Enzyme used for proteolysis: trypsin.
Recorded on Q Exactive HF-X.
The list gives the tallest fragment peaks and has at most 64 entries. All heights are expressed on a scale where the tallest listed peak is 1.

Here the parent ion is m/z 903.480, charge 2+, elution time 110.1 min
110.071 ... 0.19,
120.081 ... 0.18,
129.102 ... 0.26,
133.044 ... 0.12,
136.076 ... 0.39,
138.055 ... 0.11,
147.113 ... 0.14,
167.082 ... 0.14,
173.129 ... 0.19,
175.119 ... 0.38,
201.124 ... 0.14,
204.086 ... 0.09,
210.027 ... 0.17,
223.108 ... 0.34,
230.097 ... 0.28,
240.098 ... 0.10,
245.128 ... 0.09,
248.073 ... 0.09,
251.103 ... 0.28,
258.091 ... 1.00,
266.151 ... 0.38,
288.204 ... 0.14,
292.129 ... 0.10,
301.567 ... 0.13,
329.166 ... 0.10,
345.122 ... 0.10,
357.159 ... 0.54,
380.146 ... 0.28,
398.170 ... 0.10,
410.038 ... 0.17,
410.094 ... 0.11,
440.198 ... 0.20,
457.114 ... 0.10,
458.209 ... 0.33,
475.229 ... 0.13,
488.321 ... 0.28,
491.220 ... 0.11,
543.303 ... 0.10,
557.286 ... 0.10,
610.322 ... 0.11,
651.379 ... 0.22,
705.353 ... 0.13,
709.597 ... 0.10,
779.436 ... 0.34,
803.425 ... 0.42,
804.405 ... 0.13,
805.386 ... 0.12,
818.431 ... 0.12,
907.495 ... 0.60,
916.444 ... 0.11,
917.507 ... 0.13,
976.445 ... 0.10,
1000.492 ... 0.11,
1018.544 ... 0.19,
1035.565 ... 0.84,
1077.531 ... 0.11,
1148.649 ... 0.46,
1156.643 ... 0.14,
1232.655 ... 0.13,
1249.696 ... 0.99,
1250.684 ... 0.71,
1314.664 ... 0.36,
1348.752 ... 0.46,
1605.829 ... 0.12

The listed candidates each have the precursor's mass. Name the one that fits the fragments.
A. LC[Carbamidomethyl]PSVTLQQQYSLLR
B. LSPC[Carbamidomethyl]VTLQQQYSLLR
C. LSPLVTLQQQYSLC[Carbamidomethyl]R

B
Per candidate, the matched b and y ions number 11 for A, 14 for B and 4 for C.

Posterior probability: 99%
Assigned peaks:
y1 175.119
y2 288.204
y4 488.321
y5 651.379
y6 779.436
y7 907.495
y8 1035.565
y9 1148.649
y10 1249.696
y11 1348.752
y13 1605.829
y13^2+ 803.425
b2 201.124
b4 458.209
y8-NH3 1018.544
y10-NH3 1232.655
b4-H2O 440.198
a2 173.129
internal-YS-CO 223.108
internal-PC[Carbamidomethyl]-CO 230.097
internal-YS 251.103
internal-PC[Carbamidomethyl] 258.091
internal-QY 292.129
internal-SPC[Carbamidomethyl] 345.122
internal-PC[Carbamidomethyl]V 357.159
immonium C(cam) 133.044
immonium Y 136.076